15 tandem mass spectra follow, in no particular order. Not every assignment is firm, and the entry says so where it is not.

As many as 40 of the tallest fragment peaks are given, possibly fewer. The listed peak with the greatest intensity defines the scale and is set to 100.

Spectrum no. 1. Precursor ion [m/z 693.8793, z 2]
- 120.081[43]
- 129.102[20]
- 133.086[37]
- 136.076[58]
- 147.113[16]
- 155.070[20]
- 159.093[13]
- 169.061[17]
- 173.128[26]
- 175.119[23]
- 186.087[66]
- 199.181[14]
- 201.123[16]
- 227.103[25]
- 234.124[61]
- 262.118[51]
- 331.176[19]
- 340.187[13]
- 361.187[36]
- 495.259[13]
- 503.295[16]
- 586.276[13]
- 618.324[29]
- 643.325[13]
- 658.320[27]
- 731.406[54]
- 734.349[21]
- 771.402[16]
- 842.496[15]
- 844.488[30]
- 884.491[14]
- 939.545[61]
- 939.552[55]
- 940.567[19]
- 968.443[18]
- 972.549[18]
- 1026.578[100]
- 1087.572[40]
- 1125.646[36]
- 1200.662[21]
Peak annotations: 175.119 y1; 503.295 y4; 618.324 y5; 731.406 y6; 844.488 y7; 972.549 y8; 1087.572 y9; 1200.662 y10; 186.087 b2; 169.061 b2-NH3
Peptide candidates:
#1 GQLDQIIDQSLR via the M+1 peak, 0.99

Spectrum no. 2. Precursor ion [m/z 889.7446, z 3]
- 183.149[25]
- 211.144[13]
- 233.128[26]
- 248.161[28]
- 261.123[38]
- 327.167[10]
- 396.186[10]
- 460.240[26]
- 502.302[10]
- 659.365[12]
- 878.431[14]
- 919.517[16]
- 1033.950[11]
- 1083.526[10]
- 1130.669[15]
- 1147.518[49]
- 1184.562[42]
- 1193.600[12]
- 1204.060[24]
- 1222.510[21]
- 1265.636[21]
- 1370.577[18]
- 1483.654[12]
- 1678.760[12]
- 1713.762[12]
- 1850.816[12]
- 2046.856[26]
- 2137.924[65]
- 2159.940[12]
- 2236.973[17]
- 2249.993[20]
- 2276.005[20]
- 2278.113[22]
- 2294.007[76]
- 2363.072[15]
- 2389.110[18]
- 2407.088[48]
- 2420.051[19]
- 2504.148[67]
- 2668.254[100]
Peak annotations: 248.161 y2; 460.240 y4; 1184.562 y10; 1678.760 y14; 1850.816 y16; 1033.950 y18 2+; 2137.924 y19; 2236.973 y20; 2294.007 y21; 1147.518 y21 2+; 2407.088 y22; 1204.060 y22 2+; 2504.148 y23; 261.123 b2; 1370.577 b13; 1483.654 b14; 2420.051 b22; 2276.005 y21-H2O; 2389.110 y22-H2O; 233.128 a2; 183.149 int PI-CO; 211.144 int PI
Peptide candidates:
#1 YPIGVASEGDITELPGFEFFPDTK plus a calcium ion in place of two protons (+37.947 Da), site not determined, 0.90

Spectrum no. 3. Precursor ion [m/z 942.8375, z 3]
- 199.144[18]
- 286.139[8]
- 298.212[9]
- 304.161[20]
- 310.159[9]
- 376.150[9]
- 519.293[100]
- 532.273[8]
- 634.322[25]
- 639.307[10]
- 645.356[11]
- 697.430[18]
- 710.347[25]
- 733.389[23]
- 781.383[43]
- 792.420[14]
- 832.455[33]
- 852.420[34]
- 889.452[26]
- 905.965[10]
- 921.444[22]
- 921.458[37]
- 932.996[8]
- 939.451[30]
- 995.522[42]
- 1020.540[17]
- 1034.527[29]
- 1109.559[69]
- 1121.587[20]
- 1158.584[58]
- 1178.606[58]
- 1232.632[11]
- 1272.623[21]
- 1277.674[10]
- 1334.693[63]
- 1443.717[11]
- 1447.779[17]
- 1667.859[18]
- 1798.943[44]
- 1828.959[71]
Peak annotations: 519.293 y5; 634.322 y6; 733.389 y7; 832.455 y8; 995.522 y9; 1158.584 y10; 1443.717 y13; 1121.587 y21 2+; 1178.606 y22 2+; 199.144 b2; 298.212 b3; 697.430 b7; 286.139 int IDG
Peptide candidates:
#1 VVVATNIAEASLTIDGIYYVVDPGFAK via the M+1 peak, 0.90

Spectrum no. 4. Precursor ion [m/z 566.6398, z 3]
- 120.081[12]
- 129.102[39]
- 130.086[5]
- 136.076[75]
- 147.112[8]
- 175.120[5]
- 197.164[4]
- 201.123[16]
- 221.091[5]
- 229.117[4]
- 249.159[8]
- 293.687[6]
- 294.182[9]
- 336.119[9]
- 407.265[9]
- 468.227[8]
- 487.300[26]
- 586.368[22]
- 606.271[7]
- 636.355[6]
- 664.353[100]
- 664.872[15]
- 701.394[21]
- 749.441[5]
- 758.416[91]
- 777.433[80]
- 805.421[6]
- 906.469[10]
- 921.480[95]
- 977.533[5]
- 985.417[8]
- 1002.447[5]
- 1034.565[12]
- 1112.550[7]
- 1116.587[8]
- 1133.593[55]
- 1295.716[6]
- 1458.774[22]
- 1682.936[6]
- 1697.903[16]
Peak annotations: 147.112 y1; 487.300 y4; 586.368 y5; 293.687 y5 2+; 701.394 y6; 758.416 y7; 921.480 y8; 1034.565 y9; 468.227 b4; 664.353 b6; 777.433 b7; 1112.550 b10; 129.102 y1-H2O; 130.086 y1-NH3; 636.355 a6; 749.441 a7; 1697.903 parent; 221.091 int YG; 294.182 int PPV; 336.119 int YGD; 407.265 int PPVI; 136.076 imm Y
Peptide candidates:
#1 C[+39.9949]VKPPVIYGDVSRPK, 0.70

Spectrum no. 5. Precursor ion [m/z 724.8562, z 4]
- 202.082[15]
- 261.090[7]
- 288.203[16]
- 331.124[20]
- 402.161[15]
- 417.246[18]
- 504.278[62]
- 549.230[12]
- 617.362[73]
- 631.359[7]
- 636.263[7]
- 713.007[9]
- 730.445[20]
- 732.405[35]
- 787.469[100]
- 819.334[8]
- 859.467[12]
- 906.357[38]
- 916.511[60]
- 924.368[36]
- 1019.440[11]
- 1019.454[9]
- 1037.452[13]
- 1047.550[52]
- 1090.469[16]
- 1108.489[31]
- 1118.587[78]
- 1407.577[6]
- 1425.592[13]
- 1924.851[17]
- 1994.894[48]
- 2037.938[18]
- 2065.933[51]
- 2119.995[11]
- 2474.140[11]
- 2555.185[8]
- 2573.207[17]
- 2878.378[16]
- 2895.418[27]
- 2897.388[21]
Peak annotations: no ion series assigned
Peptide candidates: no peptide assigned

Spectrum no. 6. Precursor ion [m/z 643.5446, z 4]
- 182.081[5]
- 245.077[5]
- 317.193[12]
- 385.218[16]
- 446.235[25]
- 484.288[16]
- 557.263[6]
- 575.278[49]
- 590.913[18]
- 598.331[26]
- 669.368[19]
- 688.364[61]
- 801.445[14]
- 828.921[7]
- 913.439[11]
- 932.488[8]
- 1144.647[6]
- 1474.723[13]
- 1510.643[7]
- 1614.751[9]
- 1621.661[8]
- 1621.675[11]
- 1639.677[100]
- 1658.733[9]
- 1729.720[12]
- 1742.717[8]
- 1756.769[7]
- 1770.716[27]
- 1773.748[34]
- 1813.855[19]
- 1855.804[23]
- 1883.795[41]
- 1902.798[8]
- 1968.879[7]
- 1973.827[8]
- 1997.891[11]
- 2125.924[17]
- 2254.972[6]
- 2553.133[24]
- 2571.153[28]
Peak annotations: 317.193 y3; 446.235 y4; 575.278 y5; 688.364 y6; 801.445 y7; 932.488 y8; 1658.733 y14; 1773.748 y15; 1902.798 y16; 1973.827 y17; 385.218 b3; 484.288 b4; 598.331 b5; 669.368 b6; 913.439 b8; 1510.643 b13; 1639.677 b14; 1770.716 b15; 1883.795 b16; 2125.924 b18; 2254.972 b19; 557.263 y5-H2O; 1621.661 b14-H2O; 1742.717 a15; 1855.804 a16; 2571.153 parent; 245.077 int ED
Peptide candidates:
#1 RVEVNAEDEETTVEMILEEAAR, carrying a calcium ion in place of two protons (+37.947 Da) at an undetermined site, 0.90

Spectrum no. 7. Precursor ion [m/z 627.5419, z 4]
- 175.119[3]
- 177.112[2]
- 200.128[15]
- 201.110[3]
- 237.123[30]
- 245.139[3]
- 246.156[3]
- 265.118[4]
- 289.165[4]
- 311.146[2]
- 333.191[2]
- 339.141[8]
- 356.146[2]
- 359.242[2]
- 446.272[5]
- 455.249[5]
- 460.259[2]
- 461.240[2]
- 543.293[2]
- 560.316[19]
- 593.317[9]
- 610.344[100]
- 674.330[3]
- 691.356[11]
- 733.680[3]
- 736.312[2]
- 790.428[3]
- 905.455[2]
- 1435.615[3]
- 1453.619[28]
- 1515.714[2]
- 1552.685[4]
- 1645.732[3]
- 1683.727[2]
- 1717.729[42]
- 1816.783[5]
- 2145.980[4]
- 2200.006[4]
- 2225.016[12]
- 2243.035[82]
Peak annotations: 175.119 y1; 246.156 y2; 359.242 y3; 446.272 y4; 560.316 y5; 691.356 y6; 790.428 y7; 1515.714 y14; 2145.980 y19; 2243.035 y20; 265.118 b2; 1717.729 b15; 1816.783 b16; 543.293 y5-NH3; 674.330 y6-NH3; 2225.016 y20-H2O; 237.123 a2; 356.146 int PEE
Peptide candidates:
#1 TYPEEMIQTGISTIDVMNSIAR plus a calcium ion in place of two protons (+37.947 Da), site not determined, 0.40

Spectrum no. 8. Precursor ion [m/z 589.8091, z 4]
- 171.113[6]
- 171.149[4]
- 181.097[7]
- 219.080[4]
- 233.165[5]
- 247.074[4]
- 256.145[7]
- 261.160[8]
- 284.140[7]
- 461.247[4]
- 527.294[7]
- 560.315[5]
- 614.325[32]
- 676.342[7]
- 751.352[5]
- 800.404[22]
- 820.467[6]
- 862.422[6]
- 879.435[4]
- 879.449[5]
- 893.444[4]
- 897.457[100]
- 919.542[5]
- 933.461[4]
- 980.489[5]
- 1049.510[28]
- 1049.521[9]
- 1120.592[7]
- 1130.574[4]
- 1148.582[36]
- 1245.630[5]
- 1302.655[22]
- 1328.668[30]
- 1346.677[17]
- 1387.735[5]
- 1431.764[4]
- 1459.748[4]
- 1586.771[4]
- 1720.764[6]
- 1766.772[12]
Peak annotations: 527.294 y5; 614.325 y6; 800.404 y7; 897.457 y8; 1586.771 y15; 893.444 y17 2+; 171.113 b2; 1049.521 b11; 1148.582 b12; 1245.630 b13; 1346.677 b14; 1459.748 b15; 879.449 y8-H2O; 1130.574 b12-H2O; 1328.668 b14-H2O; 1120.592 a12; 256.145 int PW-CO; 284.140 int PW
Peptide candidates:
#1 IGSSLIAQAADVPTLPWSGSHVK with a sodium ion in place of a proton (+21.982 Da) (unlocalised), 0.90

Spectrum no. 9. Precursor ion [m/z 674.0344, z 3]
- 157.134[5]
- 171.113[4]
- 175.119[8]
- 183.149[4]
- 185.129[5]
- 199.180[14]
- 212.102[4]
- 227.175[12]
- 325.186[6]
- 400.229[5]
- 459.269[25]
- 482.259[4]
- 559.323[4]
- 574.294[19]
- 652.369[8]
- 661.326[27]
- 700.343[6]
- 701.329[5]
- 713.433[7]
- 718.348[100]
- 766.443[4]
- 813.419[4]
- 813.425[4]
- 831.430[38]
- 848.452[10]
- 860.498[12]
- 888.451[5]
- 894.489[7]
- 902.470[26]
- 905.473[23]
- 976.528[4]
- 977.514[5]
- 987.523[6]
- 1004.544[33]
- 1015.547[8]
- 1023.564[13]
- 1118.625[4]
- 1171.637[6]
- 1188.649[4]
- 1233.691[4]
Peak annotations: 175.119 y1; 459.269 y4; 574.294 y5; 661.326 y6; 718.348 y7; 831.430 y8; 902.470 y9; 1015.547 y10; 1171.637 y12; 227.175 b2; 848.452 b8; 905.473 b9; 1004.544 b10; 1188.649 b12; 700.343 y7-H2O; 701.329 y7-NH3; 813.419 y8-H2O; 888.451 b9-NH3; 987.523 b10-NH3; 199.180 a2; 157.134 int LA-CO; 171.113 int LG; 185.129 int LA
Peptide candidates:
#1 LLYTNSGVGVLALGSN[+0.9840]GVQR via the M+1 peak, 0.85

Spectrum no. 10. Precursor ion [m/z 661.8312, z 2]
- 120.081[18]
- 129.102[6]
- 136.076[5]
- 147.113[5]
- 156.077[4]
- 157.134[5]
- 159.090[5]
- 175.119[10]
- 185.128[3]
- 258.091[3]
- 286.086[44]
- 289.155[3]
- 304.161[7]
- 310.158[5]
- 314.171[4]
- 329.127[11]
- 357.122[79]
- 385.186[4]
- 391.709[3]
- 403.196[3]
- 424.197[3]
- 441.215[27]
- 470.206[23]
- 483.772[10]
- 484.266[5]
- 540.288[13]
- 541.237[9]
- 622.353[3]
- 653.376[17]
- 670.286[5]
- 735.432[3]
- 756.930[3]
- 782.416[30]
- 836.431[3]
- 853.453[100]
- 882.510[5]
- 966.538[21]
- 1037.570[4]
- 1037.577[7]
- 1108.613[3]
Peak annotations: 175.119 y1; 304.161 y2; 540.288 y4; 653.376 y5; 782.416 y6; 391.709 y6 2+; 853.453 y7; 966.538 y8; 483.772 y8 2+; 1037.577 y9; 1108.613 y10; 286.086 b3; 357.122 b4; 470.206 b5; 670.286 b7; 424.197 y3-NH3; 836.431 y7-NH3; 258.091 a3; 329.127 a4; 157.134 int AI-CO; 185.128 int AI; 314.171 int IAE
Peptide candidates:
#1 C[+39.9949]AAAIAELVHER, 0.75

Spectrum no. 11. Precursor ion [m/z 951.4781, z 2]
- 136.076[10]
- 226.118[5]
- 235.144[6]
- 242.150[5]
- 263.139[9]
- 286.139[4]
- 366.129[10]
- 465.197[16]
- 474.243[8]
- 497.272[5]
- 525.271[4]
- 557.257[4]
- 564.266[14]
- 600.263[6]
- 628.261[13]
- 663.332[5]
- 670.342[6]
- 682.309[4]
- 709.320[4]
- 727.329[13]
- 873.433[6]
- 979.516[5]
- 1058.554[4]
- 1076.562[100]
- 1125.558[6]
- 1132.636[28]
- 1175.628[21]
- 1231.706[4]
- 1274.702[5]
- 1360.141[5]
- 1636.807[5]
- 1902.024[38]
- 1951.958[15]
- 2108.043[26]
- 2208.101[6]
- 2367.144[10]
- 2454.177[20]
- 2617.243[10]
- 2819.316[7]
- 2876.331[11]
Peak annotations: 979.516 y9; 1076.562 y10; 1175.628 y11; 1274.702 y12; 263.139 b2; 465.197 b4; 628.261 b5; 727.329 b6; 1058.554 y10-H2O; 709.320 b6-H2O; 235.144 a2; 600.263 a5; 366.129 int YSD; 136.076 imm Y
Peptide candidates:
#1 VYSDYVVPPSYDSLLGK, 0.90

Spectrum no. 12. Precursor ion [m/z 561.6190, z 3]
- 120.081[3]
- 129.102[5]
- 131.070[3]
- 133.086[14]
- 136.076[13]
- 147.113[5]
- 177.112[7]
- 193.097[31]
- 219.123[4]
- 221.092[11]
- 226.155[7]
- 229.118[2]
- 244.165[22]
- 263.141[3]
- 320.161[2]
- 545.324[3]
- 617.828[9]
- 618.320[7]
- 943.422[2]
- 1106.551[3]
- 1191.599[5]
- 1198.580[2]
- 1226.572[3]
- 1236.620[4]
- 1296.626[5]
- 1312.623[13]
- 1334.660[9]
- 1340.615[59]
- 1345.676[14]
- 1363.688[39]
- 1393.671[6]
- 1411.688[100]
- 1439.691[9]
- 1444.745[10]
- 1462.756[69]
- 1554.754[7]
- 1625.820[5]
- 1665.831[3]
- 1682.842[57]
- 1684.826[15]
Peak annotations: 147.113 y1; 244.165 y2; 1363.688 y13; 1462.756 y14; 1625.820 y15; 221.092 b2; 320.161 b3; 1226.572 b12; 1340.615 b13; 1439.691 b14; 129.102 y1-H2O; 226.155 y2-H2O; 1345.676 y13-H2O; 1444.745 y14-H2O; 193.097 a2; 1198.580 a12; 1312.623 a13; 1411.688 a14; 1682.842 parent; 263.141 int YV; 136.076 imm Y
Peptide candidates:
#1 GYVEAVLNSLAANVPK plus a calcium ion in place of two protons (+37.947 Da), site not determined, 0.40

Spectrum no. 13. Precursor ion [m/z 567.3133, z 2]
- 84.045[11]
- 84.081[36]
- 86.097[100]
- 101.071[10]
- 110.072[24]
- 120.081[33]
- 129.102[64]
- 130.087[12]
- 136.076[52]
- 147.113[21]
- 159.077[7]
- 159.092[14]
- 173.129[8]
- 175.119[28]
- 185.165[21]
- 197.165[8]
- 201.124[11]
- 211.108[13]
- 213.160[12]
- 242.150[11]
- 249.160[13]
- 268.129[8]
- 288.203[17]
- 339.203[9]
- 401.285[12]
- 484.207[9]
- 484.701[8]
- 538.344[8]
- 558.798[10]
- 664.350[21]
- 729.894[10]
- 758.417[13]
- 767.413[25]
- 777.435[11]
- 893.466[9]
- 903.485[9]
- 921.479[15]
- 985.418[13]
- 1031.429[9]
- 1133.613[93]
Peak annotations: 175.119 y1; 288.203 y2; 401.285 y3; 538.344 y4; 767.413 y6; 211.108 b2; 268.129 b3; 558.798 parent-NH3 2+; 1133.613 parent; 86.097 imm L/I; 110.072 imm H
Peptide candidates:
#1 LN[-17.0265]GVDNHILR, 0.75

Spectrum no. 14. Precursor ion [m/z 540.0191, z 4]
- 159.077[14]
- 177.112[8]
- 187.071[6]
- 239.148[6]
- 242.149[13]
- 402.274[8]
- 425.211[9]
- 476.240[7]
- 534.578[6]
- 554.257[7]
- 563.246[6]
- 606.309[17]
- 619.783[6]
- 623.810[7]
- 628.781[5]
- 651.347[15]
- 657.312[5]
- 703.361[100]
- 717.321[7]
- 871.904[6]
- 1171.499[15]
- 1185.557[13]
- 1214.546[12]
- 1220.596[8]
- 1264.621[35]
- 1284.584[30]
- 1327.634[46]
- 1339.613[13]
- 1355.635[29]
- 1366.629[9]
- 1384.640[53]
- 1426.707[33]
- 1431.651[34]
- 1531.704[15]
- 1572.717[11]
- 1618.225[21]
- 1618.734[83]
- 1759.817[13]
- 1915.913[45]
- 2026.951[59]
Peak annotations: no ion series assigned
Peptide candidates: no reliable match

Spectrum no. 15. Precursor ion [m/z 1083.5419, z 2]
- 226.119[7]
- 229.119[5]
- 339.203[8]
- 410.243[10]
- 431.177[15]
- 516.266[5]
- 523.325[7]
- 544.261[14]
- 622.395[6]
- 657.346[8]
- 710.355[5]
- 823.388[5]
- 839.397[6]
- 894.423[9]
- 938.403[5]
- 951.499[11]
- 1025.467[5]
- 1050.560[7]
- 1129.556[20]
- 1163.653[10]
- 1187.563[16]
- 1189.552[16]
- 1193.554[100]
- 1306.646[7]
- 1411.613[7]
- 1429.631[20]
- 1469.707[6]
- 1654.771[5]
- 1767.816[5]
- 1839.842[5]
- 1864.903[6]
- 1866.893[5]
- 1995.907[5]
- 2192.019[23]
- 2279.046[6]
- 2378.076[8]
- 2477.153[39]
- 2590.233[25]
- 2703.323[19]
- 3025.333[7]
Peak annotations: 710.355 y6; 951.499 y8; 1050.560 y9; 1163.653 y10
Peptide candidates:
#1 LWSEEDEILVLQGMIDFK via the M+1 peak, 0.60

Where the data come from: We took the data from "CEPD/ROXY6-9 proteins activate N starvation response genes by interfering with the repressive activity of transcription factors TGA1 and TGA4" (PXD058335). The sample under study is from Arabidopsis thaliana. Protease: trypsin. Instrument for these spectra: Q Exactive HF. Peaks come from MaxQuant's processed lists, in which most multiply charged fragments are given as 1+.